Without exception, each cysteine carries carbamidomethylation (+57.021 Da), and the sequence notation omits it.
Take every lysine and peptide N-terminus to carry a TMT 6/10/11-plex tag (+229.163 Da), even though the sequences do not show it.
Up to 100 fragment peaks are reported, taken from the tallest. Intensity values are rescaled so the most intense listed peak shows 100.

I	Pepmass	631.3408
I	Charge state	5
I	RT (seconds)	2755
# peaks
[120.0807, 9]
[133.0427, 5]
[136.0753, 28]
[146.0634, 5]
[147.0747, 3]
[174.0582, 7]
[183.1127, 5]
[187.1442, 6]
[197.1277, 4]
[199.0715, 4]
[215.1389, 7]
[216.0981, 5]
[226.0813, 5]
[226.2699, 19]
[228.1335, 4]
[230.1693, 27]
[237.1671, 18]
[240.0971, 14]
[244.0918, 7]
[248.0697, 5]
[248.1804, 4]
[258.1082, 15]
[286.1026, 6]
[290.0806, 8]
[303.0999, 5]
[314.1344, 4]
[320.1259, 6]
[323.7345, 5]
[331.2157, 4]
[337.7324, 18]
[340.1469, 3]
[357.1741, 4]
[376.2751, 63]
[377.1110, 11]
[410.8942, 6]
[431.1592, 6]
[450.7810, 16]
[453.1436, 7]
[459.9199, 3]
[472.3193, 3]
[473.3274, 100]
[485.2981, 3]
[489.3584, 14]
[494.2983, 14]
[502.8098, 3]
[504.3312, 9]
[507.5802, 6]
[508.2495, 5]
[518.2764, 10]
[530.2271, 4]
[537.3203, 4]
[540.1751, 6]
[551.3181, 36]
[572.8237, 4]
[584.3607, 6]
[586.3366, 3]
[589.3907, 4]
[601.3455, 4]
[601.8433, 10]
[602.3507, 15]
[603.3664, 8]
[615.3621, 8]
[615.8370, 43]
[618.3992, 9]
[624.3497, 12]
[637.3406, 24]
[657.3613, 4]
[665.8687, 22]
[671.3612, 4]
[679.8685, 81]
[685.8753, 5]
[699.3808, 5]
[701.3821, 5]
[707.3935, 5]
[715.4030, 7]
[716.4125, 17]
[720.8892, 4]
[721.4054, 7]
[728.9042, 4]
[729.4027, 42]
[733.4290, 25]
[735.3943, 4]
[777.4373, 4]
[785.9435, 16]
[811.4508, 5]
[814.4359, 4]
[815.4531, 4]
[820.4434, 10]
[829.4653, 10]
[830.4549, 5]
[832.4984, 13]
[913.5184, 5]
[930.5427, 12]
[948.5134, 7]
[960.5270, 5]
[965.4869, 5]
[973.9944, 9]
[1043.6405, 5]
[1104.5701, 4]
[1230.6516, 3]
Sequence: SKPESNEQVLSCEYITLNEPK
Confidence in the match: 99%
PTMs: only the fixed ones | Precursor mass error: -0.1 ppm | Intensity explained: 63% | Order taken from the database: S1-K2, P3-E4, C12-E13, Y14-I15, T16-L17, N18-E19
Peak identities: 376.28 is y1+, 473.33 is y2+, 237.17 is y2++, 716.41 is y4+, 930.54 is y6+, 337.73 is b2++, 450.78 is b4++, 494.30 is b5++, 551.32 is b6++, 615.84 is b7++, 679.87 is b8++, 729.40 is b9++, 785.94 is b10++, 829.47 is b11++, 973.99 is b13++, 584.36 is y3-H2O+, 699.38 is y4-NH3+, 913.52 is y6-NH3+, 671.36 is b8-NH3++, 720.89 is b9-NH3++, 777.44 is b10-NH3++, 965.49 is b13-NH3++, 187.14 is internal IT-CO, 197.13 is internal IT-H2O, 215.14 is internal IT, 216.10 is internal NE-CO, 226.08 is internal NE-H2O, 228.13 is internal QV, 240.10 is internal EQ-H2O, 244.09 is internal NE, 248.07 is internal SC, 258.11 is internal EQ, 290.08 is internal CE, 314.13 is internal PES, 357.17 is internal EQV, 377.11 is internal SCE, 453.14 is internal CEY, 540.18 is internal SCEY, 133.04 is C(cam) immonium, 136.08 is Y immonium, 230.17 is intact tag

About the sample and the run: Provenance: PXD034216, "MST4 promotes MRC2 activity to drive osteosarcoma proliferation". Species sampled: Homo sapiens. Experimental condition: strain: SaOS-2; material: osteosarcoma cells; tmt mix: MST4 overexpression and empty vector control, three replicates each. Proteins were digested with trypsin. Run on Orbitrap Fusion, fragmented with HCD.